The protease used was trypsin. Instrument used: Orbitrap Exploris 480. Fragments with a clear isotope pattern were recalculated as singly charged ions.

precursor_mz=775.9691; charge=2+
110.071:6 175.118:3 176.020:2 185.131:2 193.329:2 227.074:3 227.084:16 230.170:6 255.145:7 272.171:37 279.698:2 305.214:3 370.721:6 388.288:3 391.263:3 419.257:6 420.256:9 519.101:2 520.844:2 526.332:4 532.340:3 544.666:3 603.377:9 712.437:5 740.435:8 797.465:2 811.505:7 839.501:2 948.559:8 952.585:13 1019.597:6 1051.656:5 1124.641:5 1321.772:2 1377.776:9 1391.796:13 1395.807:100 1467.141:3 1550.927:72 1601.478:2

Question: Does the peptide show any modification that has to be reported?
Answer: Yes, record a TMTpro tag on the N-terminus.

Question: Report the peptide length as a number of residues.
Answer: It contains 11 residues.

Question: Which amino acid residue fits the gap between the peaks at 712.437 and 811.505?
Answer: Observed 99.068, residue mass 99.068, matched to valine (V).

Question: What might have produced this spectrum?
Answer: [+304.2071]-NLAHVLVVEPR [99%]

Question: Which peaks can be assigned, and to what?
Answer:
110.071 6 Imm-H
175.118 3 y1
176.020 2 unknown
185.131 2 unknown
193.329 2 unknown
227.074 3 unknown
227.084 16 unknown
230.170 6 unknown
255.145 7 y2-NH3
272.171 37 y2
279.698 2 unknown
305.214 3 intact tag
370.721 6 unknown
388.288 3 unknown
391.263 3 a1
419.257 6 b1
420.256 9 b5 2+
519.101 2 unknown
520.844 2 unknown
526.332 4 b7 2+
532.340 3 b2
544.666 3 unknown
603.377 9 b3
712.437 5 y6
740.435 8 b4
797.465 2 unknown
811.505 7 y7
839.501 2 b5
948.559 8 y8
952.585 13 b6
1019.597 6 y9
1051.656 5 b7
1124.641 5 unknown
1321.772 2 unknown
1377.776 9 unknown
1391.796 13 unknown
1395.807 100 unknown
1467.141 3 unknown
1550.927 72 prec
1601.478 2 unknown

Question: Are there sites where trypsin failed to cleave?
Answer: Missed sites: 0.

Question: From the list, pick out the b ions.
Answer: b1, b2, b3, b4, b5, b6 and b7.

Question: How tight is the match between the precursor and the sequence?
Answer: From the calculated m/z, 775.9705, an error of -1.8 ppm follows.